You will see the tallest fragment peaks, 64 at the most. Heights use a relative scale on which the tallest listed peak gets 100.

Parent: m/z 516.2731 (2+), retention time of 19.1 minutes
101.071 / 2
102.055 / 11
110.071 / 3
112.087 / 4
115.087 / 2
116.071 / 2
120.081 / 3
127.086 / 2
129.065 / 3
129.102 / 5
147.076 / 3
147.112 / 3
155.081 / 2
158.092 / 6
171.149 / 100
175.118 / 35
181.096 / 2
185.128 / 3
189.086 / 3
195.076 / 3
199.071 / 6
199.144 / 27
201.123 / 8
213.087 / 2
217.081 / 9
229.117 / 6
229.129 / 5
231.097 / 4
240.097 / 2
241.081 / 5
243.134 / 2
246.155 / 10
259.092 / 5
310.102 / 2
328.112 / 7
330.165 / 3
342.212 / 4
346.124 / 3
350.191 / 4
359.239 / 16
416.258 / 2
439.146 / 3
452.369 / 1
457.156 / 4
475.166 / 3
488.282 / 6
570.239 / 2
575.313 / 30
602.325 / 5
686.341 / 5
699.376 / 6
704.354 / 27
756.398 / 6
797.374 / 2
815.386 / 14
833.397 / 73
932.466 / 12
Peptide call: VVEESELAR
Reliability: very high, 99%
PTMs: none; Calculated monoisotopic mass: 1030.5295 Da; Precursor mass error: +2.1 ppm; Bond coverage: 8 of 8; From protein: Complement component C9 (C9, P48770); Organism: Equus caballus; Neutral mass: 1030.532 Da; Stretches of unproven order: none
Explained peaks: 175.118 y1, 246.155 y2, 359.239 y3, 488.282 y4, 575.313 y5, 704.354 y6, 833.397 y7, 932.466 y8, 199.144 b2, 158.092 y1-NH3, 229.129 y2-NH3, 342.212 y3-NH3, 686.341 y6-H2O, 815.386 y7-H2O, 171.149 a2, 185.128 internal LA, 189.086 internal ES-CO, 199.071 internal ES-H2O, 201.123 internal VE-CO, 217.081 internal ES, 229.117 internal VE, 231.097 internal EE-CO, 241.081 internal EE-H2O, 243.134 internal EL, 259.092 internal EE, 328.112 internal EES-H2O, 330.165 internal SEL, 346.124 internal EES, 475.166 internal EESE, 102.055 imm(E), 112.087 imm(R-NH3)

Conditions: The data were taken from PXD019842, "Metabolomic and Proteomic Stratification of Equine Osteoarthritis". Sample from Equus caballus. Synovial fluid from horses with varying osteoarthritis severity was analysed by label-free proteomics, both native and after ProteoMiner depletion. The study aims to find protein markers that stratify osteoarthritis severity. The proteins had been digested by trypsin. The mass spectrometer was Q Exactive.